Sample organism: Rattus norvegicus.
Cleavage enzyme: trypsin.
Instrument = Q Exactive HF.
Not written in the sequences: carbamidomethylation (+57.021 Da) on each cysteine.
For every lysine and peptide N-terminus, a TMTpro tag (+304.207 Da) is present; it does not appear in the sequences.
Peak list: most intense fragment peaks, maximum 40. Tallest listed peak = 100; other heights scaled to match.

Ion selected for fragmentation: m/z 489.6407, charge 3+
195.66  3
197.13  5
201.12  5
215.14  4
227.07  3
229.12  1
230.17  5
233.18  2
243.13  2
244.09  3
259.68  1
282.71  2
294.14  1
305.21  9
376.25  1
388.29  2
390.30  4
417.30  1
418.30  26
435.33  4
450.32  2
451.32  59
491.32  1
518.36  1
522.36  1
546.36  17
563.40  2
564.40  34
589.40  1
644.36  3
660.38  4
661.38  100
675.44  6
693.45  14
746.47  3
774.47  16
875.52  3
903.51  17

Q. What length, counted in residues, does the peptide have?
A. A total of 7 residues.

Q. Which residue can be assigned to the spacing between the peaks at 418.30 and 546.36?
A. The spacing of 128.06 matches glutamine (Q), whose residue mass is 128.06.

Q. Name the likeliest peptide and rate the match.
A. LQDLELK
P(correct): 0.99

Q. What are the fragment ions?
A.
m/z 451.32: y1
m/z 564.40: y2
m/z 282.71: y2^2+
m/z 693.45: y3
m/z 418.30: b1
m/z 546.36: b2
m/z 661.38: b3
m/z 774.47: b4
m/z 903.51: b5
m/z 675.44: y3-18
m/z 644.36: b3-17
m/z 390.30: a1
m/z 518.36: a2
m/z 746.47: a4
m/z 875.52: a5
m/z 201.12: int DL-28
m/z 215.14: int LE-28
m/z 229.12: int DL
m/z 243.13: int LE
m/z 244.09: int QD
m/z 305.21: cleaved tag

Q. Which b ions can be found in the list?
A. b1, b2, b3, b4 and b5.

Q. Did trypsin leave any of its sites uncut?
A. Zero.